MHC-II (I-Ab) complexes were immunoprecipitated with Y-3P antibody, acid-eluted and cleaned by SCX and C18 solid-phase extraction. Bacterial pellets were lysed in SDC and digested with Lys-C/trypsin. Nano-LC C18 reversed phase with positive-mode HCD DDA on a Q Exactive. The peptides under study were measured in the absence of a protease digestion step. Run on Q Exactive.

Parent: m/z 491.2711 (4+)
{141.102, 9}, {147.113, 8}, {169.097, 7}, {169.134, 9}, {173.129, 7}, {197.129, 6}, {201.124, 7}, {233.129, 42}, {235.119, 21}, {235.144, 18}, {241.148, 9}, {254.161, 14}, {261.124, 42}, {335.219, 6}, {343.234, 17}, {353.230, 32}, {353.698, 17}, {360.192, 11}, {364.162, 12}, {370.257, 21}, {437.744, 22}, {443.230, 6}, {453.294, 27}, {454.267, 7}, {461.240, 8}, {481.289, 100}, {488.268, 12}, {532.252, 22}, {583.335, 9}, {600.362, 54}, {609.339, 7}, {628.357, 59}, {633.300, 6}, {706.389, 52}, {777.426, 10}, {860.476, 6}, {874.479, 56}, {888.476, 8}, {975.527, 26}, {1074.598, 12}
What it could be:
#1 RPVQFPYVTPAPHEPVK - 99%
Elemental formula: C93H140N24O23; Intensity explained: 93%; Source protein: E3 ubiquitin-protein ligase MGRN1 (Mgrn1, Q9D074); Residues: 66-82; Organism: Mus musculus; Measured neutral mass: 1961.055 Da; Order not fixed by the main ion series: R1-P2, P6-Y7, H13-E14, P15-V16
Fragment assignments: {"481.289": "b4", "628.357": "b5", "874.479": "y8", "600.362": "a5", "706.389": "y6", "233.129": "int(PY-CO)", "261.124": "int(PY)", "353.230": "b3", "453.294": "a4", "975.527": "y9", "532.252": "int(PAPHE)", "437.744": "y8++", "235.119": "int(PH)", "343.234": "y3", "353.698": "y6++", "254.161": "b2", "1074.598": "y10", "364.162": "int(PHE)", "488.268": "y9++", "360.192": "int(PYV)", "777.426": "y7", "241.148": "b4++", "141.102": "int(PA-CO)", "169.134": "int(PV-CO)", "888.476": "b7", "461.240": "int(PYVT)", "147.113": "y1", "454.267": "y4-H2O", "201.124": "int(VT)", "173.129": "int(VT-CO)", "169.097": "int(PA)", "609.339": "y5", "197.129": "int(PV)", "860.476": "a7", "335.219": "b3-H2O"}